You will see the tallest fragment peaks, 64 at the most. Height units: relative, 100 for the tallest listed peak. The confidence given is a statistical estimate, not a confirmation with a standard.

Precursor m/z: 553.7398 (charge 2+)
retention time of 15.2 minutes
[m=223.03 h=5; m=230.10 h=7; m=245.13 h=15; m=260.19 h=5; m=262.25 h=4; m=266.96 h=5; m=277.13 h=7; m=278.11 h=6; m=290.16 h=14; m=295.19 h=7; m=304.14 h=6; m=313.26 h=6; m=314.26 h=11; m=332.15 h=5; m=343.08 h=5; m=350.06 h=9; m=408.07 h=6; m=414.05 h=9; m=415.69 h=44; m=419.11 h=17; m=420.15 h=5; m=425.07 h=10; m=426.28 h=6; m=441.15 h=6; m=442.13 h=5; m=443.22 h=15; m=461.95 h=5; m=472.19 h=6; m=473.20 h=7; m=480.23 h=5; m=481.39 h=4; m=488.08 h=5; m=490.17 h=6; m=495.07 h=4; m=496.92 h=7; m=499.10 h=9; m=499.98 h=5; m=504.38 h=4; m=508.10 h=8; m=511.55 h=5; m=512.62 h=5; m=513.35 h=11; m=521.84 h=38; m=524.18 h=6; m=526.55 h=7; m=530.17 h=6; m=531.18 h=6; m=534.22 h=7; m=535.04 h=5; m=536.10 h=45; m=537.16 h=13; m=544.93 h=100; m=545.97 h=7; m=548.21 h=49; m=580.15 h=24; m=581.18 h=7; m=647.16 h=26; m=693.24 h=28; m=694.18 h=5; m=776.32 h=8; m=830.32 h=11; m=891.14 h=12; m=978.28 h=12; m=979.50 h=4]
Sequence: M[Oxidation]EHIC[Carbamidomethyl]GTSR
Estimated probability: 99%
Chemical formula: C42H71N15O16S2
Theoretical neutral mass: 1105.4645 Da
Share of listed intensity explained: 34%
Source protein: Putative HMP/thiamine-binding protein YkoF (ykoF, O34911)
Precursor neutral mass: 1105.465 Da
Assigned peaks: [(544.93, "precursor-H2O^2"), (415.69, "y7^2"), (693.24, "y6"), (580.15, "y5"), (245.13, "y2-NH3"), (830.32, "y7"), (499.10, "a4"), (414.05, "b3"), (277.13, "b2"), (581.18, "y5 M+1"), (694.18, "y6 M+1"), (262.25, "y2")]

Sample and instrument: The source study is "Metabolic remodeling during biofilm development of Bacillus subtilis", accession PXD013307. The sample analysed here came from Bacillus subtilis subsp. subtilis NCIB 3610 = ATCC 6051 = DSM 10. Recorded for this sample: strain: NCIB 3610; material: pellicle biofilm cells; time: 32 h. The sample was digested using trypsin. For these spectra the fragmentation method was HCD. MS2 resolution: low (0.5 m/z tolerance).